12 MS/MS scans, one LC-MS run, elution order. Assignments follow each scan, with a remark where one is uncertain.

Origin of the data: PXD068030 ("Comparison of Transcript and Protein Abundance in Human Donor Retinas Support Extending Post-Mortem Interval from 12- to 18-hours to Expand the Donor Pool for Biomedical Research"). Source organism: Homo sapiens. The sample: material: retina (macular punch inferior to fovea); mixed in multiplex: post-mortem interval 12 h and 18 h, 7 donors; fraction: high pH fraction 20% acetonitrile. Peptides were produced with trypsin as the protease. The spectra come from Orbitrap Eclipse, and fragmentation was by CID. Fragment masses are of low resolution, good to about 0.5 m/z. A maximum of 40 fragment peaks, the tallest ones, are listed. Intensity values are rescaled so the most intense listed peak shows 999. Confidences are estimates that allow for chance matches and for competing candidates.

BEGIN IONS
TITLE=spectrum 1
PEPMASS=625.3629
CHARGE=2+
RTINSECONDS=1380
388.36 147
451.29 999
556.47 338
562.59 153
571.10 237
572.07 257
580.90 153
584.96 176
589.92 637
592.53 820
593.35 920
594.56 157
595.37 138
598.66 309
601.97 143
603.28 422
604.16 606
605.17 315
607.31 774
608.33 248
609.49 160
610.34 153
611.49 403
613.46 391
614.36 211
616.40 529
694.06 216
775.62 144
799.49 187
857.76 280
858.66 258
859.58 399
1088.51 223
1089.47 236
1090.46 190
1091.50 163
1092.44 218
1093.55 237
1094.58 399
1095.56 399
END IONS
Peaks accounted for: none
Candidates, best first: unknown

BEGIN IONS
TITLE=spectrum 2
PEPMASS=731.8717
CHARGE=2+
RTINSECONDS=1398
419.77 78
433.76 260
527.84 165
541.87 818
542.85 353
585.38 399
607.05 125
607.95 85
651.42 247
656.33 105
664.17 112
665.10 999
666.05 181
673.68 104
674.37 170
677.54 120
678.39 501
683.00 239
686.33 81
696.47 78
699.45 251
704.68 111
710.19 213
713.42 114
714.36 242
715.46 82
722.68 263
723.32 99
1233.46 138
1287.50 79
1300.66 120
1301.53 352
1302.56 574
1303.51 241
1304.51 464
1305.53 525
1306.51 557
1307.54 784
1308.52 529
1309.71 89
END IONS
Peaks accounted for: none
Candidates, best first: none found

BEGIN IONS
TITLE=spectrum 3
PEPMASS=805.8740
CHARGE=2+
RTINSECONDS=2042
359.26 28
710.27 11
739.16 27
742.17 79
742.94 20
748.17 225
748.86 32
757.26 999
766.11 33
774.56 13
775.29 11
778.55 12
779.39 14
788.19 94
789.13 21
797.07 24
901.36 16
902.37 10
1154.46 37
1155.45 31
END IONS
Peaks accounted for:
- 359.26: y3
- 901.36: b6
- 1154.46: b9-H3PO4
- 757.26: precursor-H3PO4^2
- 902.37: b6 isotope
- 1155.45: b9-H3PO4 isotope
Candidates, best first:
1. [+304.2071]-SFTSSSPSS[+79.9663]PSR	moderate
2. [+304.2071]-SFTSSSPS[+79.9663]SPSR	very low
Protein match: Sorbin and SH3 domain-containing protein 2 (SORBS2, O94875)

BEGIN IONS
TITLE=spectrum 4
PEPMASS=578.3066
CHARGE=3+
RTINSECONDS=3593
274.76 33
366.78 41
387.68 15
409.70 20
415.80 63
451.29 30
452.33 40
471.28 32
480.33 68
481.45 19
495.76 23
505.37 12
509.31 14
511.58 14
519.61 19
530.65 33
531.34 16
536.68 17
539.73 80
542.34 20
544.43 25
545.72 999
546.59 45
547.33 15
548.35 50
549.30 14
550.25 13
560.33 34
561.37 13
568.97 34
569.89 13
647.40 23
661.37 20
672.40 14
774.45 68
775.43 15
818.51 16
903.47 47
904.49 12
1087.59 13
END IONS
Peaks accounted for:
- 451.29: y1
- 415.80: y4^2
- 480.33: y5^2
- 661.37: b4
- 774.45: b5
- 903.47: b6
- 452.33: b6^2
- 366.78: y4-H3PO4^2
- 471.28: y5-H2O^2
- 545.72: precursor-H3PO4^3
- 775.43: b5 isotope
- 904.49: b6 isotope
Candidates, best first:
1. [+304.2071]-AGDLLEDS[+79.9663]PK[+304.2071]	high
PTMs: a TMTpro tag on the N-terminus, phosphorylation on S8 and a TMTpro tag on K10 | Error: +2.2 ppm | Backbone bonds with an ion: 4 of 9 | Protein match: Hepatoma-derived growth factor (HDGF, P51858)

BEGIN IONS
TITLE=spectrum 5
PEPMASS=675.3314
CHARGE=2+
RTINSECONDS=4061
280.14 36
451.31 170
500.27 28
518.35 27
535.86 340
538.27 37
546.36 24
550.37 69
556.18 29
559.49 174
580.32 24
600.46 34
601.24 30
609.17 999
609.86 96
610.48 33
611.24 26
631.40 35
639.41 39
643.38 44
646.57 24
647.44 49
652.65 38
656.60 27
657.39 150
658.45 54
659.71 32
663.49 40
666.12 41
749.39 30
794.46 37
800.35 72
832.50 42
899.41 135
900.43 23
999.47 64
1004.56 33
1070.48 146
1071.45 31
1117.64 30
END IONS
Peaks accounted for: none
Candidates, best first: not identified

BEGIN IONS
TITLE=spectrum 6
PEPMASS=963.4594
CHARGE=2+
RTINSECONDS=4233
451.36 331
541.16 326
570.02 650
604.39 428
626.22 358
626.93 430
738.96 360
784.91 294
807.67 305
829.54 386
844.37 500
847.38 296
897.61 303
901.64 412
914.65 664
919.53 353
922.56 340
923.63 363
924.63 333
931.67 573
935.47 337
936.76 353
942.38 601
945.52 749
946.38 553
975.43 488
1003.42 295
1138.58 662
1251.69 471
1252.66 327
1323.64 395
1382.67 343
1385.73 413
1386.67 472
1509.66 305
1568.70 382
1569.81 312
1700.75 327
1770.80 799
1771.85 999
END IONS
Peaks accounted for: none
Candidates, best first: unknown

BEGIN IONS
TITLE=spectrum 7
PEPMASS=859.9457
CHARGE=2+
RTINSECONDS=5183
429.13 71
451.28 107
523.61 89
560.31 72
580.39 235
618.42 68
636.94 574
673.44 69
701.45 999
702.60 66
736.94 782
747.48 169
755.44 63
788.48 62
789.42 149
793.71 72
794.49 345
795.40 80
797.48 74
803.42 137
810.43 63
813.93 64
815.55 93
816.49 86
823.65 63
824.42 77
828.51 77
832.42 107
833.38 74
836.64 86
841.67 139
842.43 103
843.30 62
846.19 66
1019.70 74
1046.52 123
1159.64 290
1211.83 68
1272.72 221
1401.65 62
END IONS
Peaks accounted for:
- 560.31: y5
- 673.44: y6
- 836.64: y7
- 755.44: b4
- 1046.52: b6
- 1159.64: b7
- 1272.72: b8
- 1401.65: b9
- 429.13: y4-H2O
Candidates, best first:
1. [+304.2071]-GYTEQYLLEADI	very high
PTMs: a TMTpro tag on the N-terminus | Error: +1.9 ppm | Backbone bonds with an ion: 6 of 11 | Protein match: Probable N-acetyltransferase 16 (NAT16, Q8N8M0)

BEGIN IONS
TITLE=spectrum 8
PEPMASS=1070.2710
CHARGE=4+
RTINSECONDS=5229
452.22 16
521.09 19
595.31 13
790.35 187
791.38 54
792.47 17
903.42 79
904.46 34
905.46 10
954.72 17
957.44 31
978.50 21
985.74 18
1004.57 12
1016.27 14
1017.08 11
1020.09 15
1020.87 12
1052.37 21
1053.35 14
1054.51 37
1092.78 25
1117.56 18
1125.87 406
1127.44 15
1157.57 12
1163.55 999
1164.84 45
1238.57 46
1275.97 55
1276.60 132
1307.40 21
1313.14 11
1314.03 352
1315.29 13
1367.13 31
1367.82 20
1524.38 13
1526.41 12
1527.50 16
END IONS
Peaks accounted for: none
Candidates, best first: no peptide assigned

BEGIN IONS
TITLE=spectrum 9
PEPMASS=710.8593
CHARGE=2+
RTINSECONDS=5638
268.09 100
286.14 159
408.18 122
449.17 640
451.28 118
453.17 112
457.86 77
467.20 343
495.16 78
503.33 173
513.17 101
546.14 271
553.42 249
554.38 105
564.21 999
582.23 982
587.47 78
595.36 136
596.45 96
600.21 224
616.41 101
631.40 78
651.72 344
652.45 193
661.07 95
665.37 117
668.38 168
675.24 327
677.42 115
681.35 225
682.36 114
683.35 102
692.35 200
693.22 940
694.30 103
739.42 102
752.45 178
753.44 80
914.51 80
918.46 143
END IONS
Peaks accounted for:
- 451.28: y1
- 564.21: y2
- 665.37: y3
- 752.45: y4
- 582.23: b4
- 753.44: y4 isotope
Candidates, best first:
1. [+42.0106]-MS[+79.9663]QLSSTLK[+304.2071]	low
2. [+42.0106]-MSQLS[+79.9663]STLK[+304.2071]	very low

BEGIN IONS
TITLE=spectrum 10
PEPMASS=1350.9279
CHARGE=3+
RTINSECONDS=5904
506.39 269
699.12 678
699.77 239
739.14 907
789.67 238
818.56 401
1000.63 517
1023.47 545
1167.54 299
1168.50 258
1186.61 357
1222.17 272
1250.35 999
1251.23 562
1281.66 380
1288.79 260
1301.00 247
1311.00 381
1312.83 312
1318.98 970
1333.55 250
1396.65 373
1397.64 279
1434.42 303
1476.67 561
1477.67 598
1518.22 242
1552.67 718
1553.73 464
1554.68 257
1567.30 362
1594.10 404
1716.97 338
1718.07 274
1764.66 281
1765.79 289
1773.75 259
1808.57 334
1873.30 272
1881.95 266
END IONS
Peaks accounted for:
- 506.39: y4
- 1000.63: y9
- 1476.67: y13
- 739.14: y13^2
- 789.67: y14^2
- 1250.35: y23^2
- 1773.75: y32^2
- 1396.65: b9
- 1552.67: b11
- 1716.97: b29^2
- 1594.10: b27-H2O^2
- 1167.54: b7 or y10
- 1281.66: b8 or y12-H3PO4
- 1397.64: b9 isotope
- 1553.73: b11 isotope
Candidates, best first:
1. [+304.2071]-AEDEEC[+57.0215]ENDGVGGNLLC[+57.0215]SYGTPPDS[+79.9663]PGNLLSFPR	low
2. [+304.2071]-AEDEEC[+57.0215]ENDGVGGNLLC[+57.0215]S[+79.9663]YGTPPDSPGNLLSFPR	very low
3. [+304.2071]-AEDEEC[+57.0215]ENDGVGGNLLC[+57.0215]SYGT[+79.9663]PPDSPGNLLSFPR	very low
Protein match: Phosphatidylinositol 5-phosphate 4-kinase type-2 beta (PIP4K2B, P78356)

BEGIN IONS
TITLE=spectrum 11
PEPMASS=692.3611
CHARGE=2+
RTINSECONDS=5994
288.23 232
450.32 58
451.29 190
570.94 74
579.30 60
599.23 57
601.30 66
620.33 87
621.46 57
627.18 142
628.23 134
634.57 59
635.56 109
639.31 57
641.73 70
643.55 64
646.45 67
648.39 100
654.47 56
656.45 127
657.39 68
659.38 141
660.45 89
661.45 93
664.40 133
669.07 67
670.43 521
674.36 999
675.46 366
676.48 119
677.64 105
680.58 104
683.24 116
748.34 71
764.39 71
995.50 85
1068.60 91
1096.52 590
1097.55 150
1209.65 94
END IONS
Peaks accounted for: none
Candidates, best first: no confident match

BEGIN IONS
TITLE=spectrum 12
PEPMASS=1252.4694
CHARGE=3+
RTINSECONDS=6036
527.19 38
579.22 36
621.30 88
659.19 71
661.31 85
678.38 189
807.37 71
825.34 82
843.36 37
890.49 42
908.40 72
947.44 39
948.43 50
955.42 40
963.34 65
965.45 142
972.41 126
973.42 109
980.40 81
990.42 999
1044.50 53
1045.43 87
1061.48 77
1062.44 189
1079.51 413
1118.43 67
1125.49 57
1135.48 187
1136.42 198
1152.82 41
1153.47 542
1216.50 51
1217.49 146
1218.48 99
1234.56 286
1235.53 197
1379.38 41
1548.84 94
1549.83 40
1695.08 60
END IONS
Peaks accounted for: none
Candidates, best first: unassigned